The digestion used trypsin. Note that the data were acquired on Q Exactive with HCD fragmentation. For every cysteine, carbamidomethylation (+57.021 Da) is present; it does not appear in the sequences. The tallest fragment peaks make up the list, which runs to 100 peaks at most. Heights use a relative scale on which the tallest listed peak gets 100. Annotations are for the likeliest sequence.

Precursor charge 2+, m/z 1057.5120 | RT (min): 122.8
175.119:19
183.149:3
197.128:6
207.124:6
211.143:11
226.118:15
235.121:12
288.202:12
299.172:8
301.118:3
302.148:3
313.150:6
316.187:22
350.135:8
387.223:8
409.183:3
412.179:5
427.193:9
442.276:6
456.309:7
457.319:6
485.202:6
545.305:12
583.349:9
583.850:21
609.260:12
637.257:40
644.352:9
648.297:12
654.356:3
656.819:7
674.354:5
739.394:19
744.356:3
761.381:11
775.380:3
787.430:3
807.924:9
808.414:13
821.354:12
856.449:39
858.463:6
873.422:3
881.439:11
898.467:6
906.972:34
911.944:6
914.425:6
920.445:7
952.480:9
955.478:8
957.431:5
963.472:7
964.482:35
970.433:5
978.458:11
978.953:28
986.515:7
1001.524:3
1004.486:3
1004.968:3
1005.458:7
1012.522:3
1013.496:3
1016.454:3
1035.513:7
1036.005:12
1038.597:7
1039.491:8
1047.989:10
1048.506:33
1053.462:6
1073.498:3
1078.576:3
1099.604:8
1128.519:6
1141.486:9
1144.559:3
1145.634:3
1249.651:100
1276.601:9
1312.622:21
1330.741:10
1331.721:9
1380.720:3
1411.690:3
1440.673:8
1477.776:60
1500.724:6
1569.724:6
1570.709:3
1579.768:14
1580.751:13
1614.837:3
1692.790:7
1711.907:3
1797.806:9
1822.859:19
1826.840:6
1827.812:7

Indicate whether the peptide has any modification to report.
Nope.

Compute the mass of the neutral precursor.
That works out to 2113.009 Da: (m/z − 1.00728) × 2.

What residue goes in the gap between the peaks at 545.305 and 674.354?
The gap equals 129.049 and corresponds to glutamate (E), which has a residue mass of 129.043.

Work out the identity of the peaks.
y1 +R: 175.119
y2 +I: 288.202
y4 +QE: 545.305
y5 +E: 674.354
y6 +L: 787.430
y7 +A: 858.463
y8 +Q: 986.515
y9 +I: 1099.604
y12 +SGH: 1380.720
y13 +P: 1477.776
y13++: 739.394
y14 +H: 1614.837
y14++: 807.924
y15 +P: 1711.907
y15++: 856.449
y16++ +T: 906.972
y17++ +D: 964.482
b6: 637.257
b8 +PS: 821.354
b11 +GHI: 1128.519
b14 +QAL: 1440.673
b15 +E: 1569.724
b17 +QE: 1826.840
y16-NH3++: 898.467
y17-H2O++: 955.478
y18-NH3++: 1013.496
a6: 609.260
precursor-H2O++: 1048.506

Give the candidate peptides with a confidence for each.
1. ADDTPHPSGHIQALEQEIR - 99%

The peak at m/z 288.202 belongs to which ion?
Identity of m/z 288.202: y2 - the last 2 residues (IR), charge 1+.